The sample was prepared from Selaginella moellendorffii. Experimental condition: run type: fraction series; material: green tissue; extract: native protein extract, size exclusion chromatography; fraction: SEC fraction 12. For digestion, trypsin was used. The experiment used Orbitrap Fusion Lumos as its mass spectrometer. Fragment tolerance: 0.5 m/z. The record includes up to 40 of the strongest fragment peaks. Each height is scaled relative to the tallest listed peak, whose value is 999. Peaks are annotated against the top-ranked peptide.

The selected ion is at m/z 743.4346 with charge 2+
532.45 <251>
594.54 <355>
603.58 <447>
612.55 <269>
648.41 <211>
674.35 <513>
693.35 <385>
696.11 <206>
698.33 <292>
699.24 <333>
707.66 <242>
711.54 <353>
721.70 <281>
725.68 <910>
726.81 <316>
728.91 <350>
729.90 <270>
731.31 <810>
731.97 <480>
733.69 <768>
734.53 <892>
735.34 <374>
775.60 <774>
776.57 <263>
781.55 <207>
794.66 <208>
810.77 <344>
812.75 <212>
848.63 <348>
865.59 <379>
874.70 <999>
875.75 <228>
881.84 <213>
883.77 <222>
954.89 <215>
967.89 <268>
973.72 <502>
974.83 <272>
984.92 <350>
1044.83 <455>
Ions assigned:
y5: 532.45
y6 +A: 603.58
y8 +TA: 775.60
y9 +V: 874.70
y10 +V: 973.72
y11 +A: 1044.83
b7: 612.55
b8 +V: 711.54
b9 +T: 812.75
b10 +A: 883.77
b7-H2O: 594.54
b9-H2O: 794.66
p-H2O(2+): 734.53
y8+i: 776.57
y9+i: 875.75
y10+i: 974.83
Match: LGTVAAVVTAANTVAK 90%
Chemical formula: C65H116N18O21 | Monoisotopic mass: 1484.8562 Da | Error: -1.1 ppm | Cleavages seen: 7 of 15 | Precursor neutral mass: 1484.855 Da